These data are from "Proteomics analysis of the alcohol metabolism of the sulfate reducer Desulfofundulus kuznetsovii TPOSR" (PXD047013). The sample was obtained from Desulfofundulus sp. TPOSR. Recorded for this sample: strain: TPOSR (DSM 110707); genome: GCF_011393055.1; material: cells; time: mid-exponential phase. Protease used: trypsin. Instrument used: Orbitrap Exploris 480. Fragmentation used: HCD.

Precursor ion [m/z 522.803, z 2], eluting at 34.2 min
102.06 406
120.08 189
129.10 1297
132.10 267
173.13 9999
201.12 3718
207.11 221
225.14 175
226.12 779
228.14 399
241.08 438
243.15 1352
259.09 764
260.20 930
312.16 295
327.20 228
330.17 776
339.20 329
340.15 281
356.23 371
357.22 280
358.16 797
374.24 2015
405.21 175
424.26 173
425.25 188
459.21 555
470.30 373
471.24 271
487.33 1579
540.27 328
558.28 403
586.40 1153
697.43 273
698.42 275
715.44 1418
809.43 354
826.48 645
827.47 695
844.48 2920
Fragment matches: y1 (132.10), y2 (260.20), y3 (374.24), y4 (487.33), y5 (586.40), y6 (715.44), y7 (844.48), b2 (201.12), b3 (330.17), b4 (459.21), b5 (558.28), y3-H2O (356.23), y3-NH3 (357.22), y4-NH3 (470.30), y6-H2O (697.43), y6-NH3 (698.42), y7-H2O (826.48), b3-H2O (312.16), b5-H2O (540.27), a2 (173.13), internal-IN (228.14), internal-EE-H2O (241.08), internal-NK (243.15), internal-EE (259.09), internal-VIN (327.20), internal-EEV-H2O (340.15), internal-EEV (358.16), internal-LEEV (471.24), E immonium (102.06)
Assignment: SLEEVINKL
Estimated probability: 99%
Modifications: none
Molecular formula: C46H81N11O16
Calculated mass: 1043.5863 Da
Intensity explained: 88%
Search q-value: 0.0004
Termini: one end was not made by the enzyme